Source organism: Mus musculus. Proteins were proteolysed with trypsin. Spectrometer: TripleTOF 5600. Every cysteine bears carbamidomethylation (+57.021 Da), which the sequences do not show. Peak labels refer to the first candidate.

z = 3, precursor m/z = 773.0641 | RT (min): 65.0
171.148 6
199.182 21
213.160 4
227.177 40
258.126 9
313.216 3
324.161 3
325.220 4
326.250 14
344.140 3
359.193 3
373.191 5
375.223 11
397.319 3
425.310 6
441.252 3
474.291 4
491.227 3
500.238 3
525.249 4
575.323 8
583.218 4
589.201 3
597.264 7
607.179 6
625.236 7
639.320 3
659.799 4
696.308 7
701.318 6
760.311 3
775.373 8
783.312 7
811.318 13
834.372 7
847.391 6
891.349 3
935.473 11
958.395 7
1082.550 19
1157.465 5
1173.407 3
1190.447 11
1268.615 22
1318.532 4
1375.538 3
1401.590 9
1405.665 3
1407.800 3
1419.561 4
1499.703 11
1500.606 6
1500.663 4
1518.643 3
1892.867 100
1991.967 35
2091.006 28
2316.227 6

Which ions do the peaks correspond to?
375.223 is y3 +VEK | 474.291 is y4 +V | 935.473 is y8 | 1082.550 is y9 +F | 1268.615 is y10 +W | 1405.665 is y11 +H | 775.373 is y13++ +GS | 1892.867 is y16 +PMD | 1991.967 is y17 +V | 2091.006 is y18 +V | 227.177 is b2 +LL | 326.250 is b3 +V | 425.310 is b4 +V | 199.182 is a2 | 397.319 is a4 | 213.160 is int LV | 625.236 is int PMDGSH

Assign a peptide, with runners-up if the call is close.
#1 LLVVPMDGSHWFTMQTVVEK (confident, 99%)

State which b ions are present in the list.
b2, b3 and b4.

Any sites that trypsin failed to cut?
The peptide contains none.

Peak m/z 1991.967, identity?
The peak at m/z 1991.967 comes from y17, that is, the last 17 residues (VPMDGSHWFTMQTVVEK), charge 1+.